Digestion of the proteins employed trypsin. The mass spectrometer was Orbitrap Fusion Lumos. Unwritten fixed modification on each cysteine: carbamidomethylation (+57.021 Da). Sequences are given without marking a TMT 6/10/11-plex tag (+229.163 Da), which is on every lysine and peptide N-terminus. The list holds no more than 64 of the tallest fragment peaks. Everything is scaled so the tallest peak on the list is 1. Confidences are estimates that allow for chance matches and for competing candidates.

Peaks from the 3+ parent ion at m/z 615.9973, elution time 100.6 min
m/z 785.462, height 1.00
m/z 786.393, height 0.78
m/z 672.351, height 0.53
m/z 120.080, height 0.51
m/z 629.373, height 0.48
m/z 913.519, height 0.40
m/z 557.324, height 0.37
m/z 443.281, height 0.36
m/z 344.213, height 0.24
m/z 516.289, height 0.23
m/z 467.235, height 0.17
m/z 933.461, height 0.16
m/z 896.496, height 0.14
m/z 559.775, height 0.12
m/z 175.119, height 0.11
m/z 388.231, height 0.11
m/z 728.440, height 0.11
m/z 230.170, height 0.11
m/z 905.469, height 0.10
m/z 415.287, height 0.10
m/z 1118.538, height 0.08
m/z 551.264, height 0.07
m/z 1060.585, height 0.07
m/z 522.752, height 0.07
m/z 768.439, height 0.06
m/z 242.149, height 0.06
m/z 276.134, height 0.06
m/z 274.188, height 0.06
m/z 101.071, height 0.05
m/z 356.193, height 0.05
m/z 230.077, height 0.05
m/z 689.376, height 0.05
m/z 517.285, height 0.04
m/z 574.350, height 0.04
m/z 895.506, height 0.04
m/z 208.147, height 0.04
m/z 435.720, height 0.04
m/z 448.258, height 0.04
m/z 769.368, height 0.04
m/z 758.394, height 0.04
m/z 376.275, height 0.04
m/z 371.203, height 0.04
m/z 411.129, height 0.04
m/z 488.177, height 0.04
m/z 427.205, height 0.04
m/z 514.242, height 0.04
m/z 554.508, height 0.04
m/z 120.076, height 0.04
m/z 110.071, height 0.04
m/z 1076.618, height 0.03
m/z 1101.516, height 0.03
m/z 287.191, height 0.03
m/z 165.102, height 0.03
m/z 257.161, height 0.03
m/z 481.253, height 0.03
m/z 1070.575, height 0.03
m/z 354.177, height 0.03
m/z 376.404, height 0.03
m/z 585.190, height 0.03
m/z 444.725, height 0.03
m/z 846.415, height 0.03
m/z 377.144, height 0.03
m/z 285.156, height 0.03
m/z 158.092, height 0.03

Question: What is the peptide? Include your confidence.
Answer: GGVNDNFQGVLQNVR
Probability: 99%

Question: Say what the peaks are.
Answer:
  175.119 y1+
  274.188 y2+
  388.231 y3+
  516.289 y4+
  629.373 y5+
  728.440 y6+
  785.462 y7+
  913.519 y8+
  1060.585 y9+
  287.191 b1+
  344.213 b2+
  443.281 b3+
  557.324 b4+
  672.351 b5+
  786.393 b6+
  933.461 b7+
  1118.538 b9+
  158.092 y1-NH3+
  257.161 y2-NH3+
  371.203 y3-NH3+
  768.439 y7-NH3+
  896.496 y8-NH3+
  769.368 b6-NH3+
  1101.516 b9-NH3+
  415.287 a3+
  758.394 a6+
  905.469 a7+
  230.077 int ND
  242.149 int LQ
  276.134 int FQ
  285.156 int QGV
  356.193 int LQN
  377.144 int DNF
  101.071 imm(Q)
  120.080 imm(F)
  230.170 cleaved tag

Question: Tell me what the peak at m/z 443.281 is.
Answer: The peak at m/z 443.281 comes from b3+, that is, the first 3 residues (GGV), charge 1+.

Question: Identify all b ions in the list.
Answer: b1, b2, b3, b4, b5, b6, b7 and b9.